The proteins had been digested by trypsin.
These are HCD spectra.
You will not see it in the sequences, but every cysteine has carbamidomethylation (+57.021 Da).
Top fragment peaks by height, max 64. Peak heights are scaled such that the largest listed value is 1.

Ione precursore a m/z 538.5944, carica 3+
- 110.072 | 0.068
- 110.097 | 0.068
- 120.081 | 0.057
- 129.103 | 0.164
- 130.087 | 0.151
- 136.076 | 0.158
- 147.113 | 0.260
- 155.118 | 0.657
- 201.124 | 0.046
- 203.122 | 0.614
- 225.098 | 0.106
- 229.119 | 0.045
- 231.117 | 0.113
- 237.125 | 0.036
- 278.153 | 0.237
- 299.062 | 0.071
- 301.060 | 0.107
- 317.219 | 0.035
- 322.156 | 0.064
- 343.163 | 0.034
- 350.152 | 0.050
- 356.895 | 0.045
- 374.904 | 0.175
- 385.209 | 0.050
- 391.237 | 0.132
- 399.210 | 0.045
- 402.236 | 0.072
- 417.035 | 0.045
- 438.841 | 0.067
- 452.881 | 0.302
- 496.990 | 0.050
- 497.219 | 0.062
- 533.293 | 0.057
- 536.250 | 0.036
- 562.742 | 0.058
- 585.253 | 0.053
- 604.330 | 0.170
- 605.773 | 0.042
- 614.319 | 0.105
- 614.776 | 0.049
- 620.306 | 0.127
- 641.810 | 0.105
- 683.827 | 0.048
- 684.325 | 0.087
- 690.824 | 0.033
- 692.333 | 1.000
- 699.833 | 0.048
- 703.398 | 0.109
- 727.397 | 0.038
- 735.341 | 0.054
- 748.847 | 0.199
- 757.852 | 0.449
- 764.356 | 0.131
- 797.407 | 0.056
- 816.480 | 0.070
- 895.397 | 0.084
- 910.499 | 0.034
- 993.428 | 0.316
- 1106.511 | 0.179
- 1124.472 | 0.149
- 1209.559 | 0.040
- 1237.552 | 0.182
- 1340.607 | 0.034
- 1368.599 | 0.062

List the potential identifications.
1) VMTYRDLDNDLMK, probability 0.99

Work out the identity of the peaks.
147.113 -> y1, 278.153 -> y2, 391.237 -> y3, 620.306 -> y5, 735.341 -> y6, 641.810 -> y10++, 692.333 -> y11++, 757.852 -> y12++, 231.117 -> b2, 129.103 -> y1-H2O, 130.087 -> y1-NH3, 748.847 -> y12-H2O++, 203.122 -> a2, 201.124 -> internal-DL-CO, 229.119 -> internal-DL, 343.163 -> internal-LDN, 536.250 -> internal-TYRD, 136.076 -> immonium Y

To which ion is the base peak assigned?
m/z 692.333 is due to y11++, that is, the last 11 residues (TYRDLDNDLMK), charge 2+.

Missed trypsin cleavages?
Missed after R5; count 1.

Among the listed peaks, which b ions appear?
b2.

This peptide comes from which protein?
Intraflagellar transport protein 43 homolog (IFT43, Q96FT9), residues 129 to 141.